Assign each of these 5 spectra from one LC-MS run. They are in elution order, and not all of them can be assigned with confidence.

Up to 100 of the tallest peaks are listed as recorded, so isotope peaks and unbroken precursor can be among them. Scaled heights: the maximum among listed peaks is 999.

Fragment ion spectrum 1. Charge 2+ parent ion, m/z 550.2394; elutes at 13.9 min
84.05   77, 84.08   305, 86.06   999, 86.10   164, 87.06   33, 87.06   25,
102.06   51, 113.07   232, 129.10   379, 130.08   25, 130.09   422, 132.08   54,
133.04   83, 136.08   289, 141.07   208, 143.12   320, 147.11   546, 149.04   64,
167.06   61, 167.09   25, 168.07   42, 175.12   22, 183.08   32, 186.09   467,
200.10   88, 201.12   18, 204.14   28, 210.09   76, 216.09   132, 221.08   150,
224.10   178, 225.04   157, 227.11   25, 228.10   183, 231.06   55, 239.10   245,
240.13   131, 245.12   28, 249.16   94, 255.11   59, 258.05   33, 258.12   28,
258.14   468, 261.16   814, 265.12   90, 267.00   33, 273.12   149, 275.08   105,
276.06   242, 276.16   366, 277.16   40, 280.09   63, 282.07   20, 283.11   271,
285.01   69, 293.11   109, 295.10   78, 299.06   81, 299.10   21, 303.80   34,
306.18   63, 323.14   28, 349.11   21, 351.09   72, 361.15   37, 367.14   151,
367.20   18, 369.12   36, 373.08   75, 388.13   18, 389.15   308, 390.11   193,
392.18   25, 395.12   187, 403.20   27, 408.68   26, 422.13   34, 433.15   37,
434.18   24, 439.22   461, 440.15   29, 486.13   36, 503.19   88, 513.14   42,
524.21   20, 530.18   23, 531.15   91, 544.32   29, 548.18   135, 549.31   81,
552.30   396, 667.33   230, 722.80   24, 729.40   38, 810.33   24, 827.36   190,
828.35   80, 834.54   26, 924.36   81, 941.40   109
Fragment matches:
ion	m/z
y1	147.11
y2	276.16
y3	439.22
y4	552.30
y5	667.33
y6	827.36
y7	941.40
b2	273.12
b3	433.15
b4	548.18
y1-H2O	129.10
y1-NH3	130.09
y2-H2O	258.14
y6-NH3	810.33
b2-H2O	255.11
b4-NH3	531.15
a2	245.12
internal-C(+57.02)DL	389.15
internal-NC(+57.02)D	390.11
internal-DLY	392.18
internal-NC(+57.02)DL	503.19
imm. E-H2O	84.05
imm. K-NH3	84.08
imm. L/I	86.10
imm. N	87.06
imm. E	102.06
imm. C(cam)	133.04
imm. Y	136.08
Peptide: (+57.02)-TNC(+57.02)DLYEK (90%)
Precursor neutral mass: 1098.464 Da

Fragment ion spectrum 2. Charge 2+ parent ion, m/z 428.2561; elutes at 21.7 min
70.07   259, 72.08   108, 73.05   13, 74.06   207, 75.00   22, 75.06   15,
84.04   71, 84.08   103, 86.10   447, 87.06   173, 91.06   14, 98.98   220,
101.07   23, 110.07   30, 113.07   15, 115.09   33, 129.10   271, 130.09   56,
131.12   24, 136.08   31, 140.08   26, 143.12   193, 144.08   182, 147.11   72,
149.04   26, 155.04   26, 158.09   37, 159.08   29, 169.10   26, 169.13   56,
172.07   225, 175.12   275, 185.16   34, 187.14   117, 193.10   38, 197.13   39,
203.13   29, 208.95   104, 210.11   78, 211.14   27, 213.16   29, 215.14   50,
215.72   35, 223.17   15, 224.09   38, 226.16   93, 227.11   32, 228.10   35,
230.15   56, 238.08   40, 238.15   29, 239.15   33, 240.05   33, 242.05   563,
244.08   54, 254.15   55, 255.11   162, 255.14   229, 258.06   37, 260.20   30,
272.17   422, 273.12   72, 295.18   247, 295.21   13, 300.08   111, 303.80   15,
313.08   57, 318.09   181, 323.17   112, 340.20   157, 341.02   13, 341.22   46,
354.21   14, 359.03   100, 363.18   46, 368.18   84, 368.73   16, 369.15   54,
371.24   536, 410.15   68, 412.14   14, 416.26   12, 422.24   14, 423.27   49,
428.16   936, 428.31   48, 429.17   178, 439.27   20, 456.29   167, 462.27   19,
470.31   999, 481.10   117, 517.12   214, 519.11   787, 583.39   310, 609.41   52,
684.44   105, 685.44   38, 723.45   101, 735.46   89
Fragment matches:
ion	m/z
y1	175.12
y2	272.17
y3	371.24
y4	470.31
y5	583.39
y6	684.44
b2	172.07
b3	273.12
y1-NH3	158.09
y2-NH3	255.14
y3-NH3	354.21
y7-H2O	723.45
b3-H2O	255.11
a1	87.06
a2	144.08
internal-GT	159.08
internal-VP-CO	169.13
internal-LV-CO	185.16
internal-TL-CO	187.14
internal-VP	197.13
internal-LV	213.16
internal-TL	215.14
imm. P	70.07
imm. V	72.08
imm. T	74.06
imm. L/I	86.10
Peptide: (+57.02)-GGTLVVPR (70%)
Precursor neutral mass: 854.498 Da

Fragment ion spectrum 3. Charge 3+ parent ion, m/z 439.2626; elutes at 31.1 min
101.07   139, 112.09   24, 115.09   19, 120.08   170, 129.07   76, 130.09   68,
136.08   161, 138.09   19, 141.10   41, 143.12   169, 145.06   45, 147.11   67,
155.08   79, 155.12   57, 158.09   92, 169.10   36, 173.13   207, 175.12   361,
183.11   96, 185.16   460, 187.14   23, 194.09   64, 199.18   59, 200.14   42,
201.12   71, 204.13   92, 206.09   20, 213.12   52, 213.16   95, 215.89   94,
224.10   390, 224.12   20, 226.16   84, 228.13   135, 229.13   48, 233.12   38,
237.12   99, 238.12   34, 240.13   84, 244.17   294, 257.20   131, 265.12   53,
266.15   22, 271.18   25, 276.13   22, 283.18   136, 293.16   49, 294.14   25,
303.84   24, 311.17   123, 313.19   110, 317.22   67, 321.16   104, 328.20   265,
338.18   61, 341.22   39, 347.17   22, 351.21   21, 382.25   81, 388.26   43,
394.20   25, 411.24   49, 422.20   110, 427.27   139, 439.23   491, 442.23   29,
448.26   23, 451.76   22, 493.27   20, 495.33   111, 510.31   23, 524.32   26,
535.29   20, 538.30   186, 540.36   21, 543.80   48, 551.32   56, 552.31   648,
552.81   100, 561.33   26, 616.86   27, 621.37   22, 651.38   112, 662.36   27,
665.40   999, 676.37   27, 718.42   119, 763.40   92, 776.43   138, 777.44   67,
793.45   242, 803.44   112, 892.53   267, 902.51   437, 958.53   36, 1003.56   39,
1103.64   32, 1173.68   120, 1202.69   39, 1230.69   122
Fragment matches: no assignments
Peptide: no reliable match
Precursor neutral mass: 1314.766 Da

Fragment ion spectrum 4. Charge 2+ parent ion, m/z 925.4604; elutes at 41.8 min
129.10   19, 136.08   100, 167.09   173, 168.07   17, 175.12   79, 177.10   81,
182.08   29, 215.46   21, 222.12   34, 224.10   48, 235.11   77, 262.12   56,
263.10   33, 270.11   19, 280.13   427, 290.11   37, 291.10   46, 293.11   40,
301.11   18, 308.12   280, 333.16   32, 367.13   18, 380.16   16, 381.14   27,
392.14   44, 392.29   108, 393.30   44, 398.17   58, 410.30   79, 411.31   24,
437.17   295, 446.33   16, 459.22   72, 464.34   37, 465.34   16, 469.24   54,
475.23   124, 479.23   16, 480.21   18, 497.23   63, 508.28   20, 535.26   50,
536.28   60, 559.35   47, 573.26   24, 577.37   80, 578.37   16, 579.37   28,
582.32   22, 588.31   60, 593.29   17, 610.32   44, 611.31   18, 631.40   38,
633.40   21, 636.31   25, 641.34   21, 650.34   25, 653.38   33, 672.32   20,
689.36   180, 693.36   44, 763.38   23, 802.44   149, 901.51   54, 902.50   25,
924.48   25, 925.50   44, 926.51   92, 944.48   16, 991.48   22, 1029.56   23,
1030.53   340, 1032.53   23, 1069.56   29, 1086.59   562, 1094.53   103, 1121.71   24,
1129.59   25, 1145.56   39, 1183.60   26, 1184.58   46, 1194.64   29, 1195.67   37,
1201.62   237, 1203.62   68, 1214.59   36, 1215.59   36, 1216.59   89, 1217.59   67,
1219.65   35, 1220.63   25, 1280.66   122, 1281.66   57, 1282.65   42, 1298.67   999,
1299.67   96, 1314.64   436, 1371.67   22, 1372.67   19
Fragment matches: no assignments
Peptide: unknown
Precursor neutral mass: 1848.906 Da

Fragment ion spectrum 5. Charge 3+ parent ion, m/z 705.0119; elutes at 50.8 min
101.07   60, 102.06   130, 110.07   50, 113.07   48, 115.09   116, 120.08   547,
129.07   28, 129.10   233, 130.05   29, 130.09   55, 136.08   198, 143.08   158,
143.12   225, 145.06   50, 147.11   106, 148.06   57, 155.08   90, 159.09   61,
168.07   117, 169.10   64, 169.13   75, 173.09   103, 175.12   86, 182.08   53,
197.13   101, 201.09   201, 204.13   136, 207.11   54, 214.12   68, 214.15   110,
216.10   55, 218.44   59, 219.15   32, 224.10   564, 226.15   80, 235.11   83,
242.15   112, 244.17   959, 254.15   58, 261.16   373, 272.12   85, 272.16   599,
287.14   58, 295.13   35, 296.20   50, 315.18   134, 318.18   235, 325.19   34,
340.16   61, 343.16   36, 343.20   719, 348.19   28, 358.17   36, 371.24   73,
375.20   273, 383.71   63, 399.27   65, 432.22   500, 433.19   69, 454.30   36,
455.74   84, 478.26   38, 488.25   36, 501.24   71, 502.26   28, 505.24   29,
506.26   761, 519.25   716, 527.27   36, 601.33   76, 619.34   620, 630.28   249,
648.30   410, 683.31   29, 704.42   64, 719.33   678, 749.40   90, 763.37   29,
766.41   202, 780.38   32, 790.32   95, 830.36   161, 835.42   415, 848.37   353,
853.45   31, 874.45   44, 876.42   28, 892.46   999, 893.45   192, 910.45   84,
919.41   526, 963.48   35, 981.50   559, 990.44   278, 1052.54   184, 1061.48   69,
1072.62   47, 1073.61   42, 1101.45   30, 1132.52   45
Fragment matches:
ion	m/z
y1	147.11
y2	204.13
y3	261.16
y4	318.18
y5	375.20
y6	432.22
y7	519.25
y8	648.30
y9	719.33
y10	848.37
y11	919.41
y12	990.44
y13	1061.48
y14	1132.52
b2	272.16
b3	343.20
b4	506.26
b5	619.34
b6	766.41
b7	853.45
b8	910.45
b9	981.50
b10	1052.54
y1-H2O	129.10
y1-NH3	130.09
y5-NH3	358.17
y7-H2O	501.24
y8-H2O	630.28
y10-H2O	830.36
b2-H2O	254.15
b3-H2O	325.19
b4-H2O	488.25
b5-H2O	601.33
b8-H2O	892.46
b9-H2O	963.48
a2	244.17
a4	478.26
internal-GA-CO	101.07
internal-AA-CO	115.09
internal-GA	129.07
internal-AA	143.08
internal-SG	145.06
internal-AE-CO	173.09
internal-AE	201.09
internal-AY-CO	207.11
internal-AAA	214.12
internal-SGA	216.10
internal-AY	235.11
internal-AAE	272.12
internal-SGAA	287.14
internal-AAAE	343.16
internal-LAY	348.19
imm. E	102.06
imm. F	120.08
imm. Y	136.08
Peptide: (+57.02)-TLAYLFSGAAAAAEAESGGGGGK (70%)
Precursor neutral mass: 2112.014 Da

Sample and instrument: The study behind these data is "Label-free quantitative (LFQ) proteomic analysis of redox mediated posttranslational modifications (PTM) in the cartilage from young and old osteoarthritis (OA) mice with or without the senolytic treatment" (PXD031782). This sample is of Mus musculus origin. The study asks whether intra-articular senolytic treatment (UBX0101, a p53/MDM2 interaction inhibitor) changes oxidative post-translational modifications (advanced glycation and lipoxidation end products) and protein abundance in knee joint cartilage of young and aged mice with surgically induced osteoarthritis. Young (10 week) and aged (19 month) male mice received anterior cruciate ligament transection and then vehicle or UBX0101 injections, and cartilage proteins were analysed by label-free proteomics. The enzyme used for digestion was trypsin. The peptides were measured on Q Exactive HF.